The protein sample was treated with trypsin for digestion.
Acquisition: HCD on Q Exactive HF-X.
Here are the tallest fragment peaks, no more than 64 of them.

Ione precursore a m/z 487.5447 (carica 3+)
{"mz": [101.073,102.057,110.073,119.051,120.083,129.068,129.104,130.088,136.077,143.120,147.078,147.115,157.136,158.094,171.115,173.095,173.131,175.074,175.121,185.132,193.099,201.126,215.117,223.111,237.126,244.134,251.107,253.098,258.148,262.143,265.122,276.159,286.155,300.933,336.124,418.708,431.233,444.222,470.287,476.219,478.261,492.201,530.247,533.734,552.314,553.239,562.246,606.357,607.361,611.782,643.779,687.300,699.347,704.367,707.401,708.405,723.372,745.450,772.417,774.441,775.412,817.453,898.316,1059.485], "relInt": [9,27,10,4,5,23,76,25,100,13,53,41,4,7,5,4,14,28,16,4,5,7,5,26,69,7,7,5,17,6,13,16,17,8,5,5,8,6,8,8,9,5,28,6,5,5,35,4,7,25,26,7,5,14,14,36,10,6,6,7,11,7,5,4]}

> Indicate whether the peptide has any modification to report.
Yes. What should be reported: oxidation on M8.

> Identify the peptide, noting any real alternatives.
SSYGDDHM(+15.99)YIEK
Probability correct: 0.99
Could also be: none

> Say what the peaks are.
136.077 imm. Y | 129.104 y1-H2O+ | 147.078 a2+ | 147.115 y1+ | 562.246 y9++ | 175.074 b2+ | 530.247 y9-CH4SO++ | 102.057 imm. E | 643.779 y10++ | 611.782 y10-CH4SO++ | 130.088 y1-NH3+ | 258.148 y2-H2O+ | 276.159 y2+ | 110.073 imm. H | 476.219 y7++ | 687.300 y11++ | 444.222 y7-CH4SO++ | 533.734 y8++ | 699.347 y5+ | 418.708 y6++ | 553.239 y9-H2O++ | 336.124 int. YGD | 552.314 y4+ | 1059.485 y9-CH4SO+

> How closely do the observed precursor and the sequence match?
The calculated m/z equals 487.5381; accordingly, the error equals +13.5 ppm.

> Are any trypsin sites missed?
None.